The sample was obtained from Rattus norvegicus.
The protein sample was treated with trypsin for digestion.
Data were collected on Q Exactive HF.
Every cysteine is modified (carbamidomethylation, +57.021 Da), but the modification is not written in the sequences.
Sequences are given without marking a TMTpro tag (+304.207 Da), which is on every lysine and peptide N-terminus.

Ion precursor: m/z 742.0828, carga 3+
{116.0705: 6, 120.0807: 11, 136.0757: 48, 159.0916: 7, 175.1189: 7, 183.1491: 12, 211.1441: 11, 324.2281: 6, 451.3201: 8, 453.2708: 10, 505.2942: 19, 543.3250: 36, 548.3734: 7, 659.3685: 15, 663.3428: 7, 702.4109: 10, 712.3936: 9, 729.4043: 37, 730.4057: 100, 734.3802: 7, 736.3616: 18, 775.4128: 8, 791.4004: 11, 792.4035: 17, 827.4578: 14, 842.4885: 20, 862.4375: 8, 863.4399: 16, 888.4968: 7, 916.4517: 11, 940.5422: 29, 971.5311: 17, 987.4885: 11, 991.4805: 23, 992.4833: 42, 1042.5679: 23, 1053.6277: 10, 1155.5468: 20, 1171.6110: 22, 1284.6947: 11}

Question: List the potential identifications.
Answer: AEPGAPLLEAELWPSLAR (99%)

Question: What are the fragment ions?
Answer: {"159.0916": "immonium W", "175.1189": "y1", "183.1491": "int PL-28", "211.1441": "int PL", "324.2281": "int PLL", "453.2708": "int PLLE", "505.2942": "b2", "543.3250": "y5", "659.3685": "b4", "702.4109": "a5", "712.3936": "b5-18", "729.4043": "y6", "730.4057": "b5", "827.4578": "b6", "842.4885": "y7", "940.5422": "b7", "971.5311": "y8", "1042.5679": "y9", "1053.6277": "b8", "1171.6110": "y10", "1284.6947": "y11"}

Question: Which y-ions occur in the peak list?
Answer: y1, y5, y6, y7, y8, y9, y10 and y11.

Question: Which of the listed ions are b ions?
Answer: b2, b4, b5, b6, b7 and b8.

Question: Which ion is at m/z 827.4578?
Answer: The ion b6 gives the peak at m/z 827.4578; it corresponds to the first 6 residues (AEPGAP), charge 1+.

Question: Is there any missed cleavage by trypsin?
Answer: No missed sites.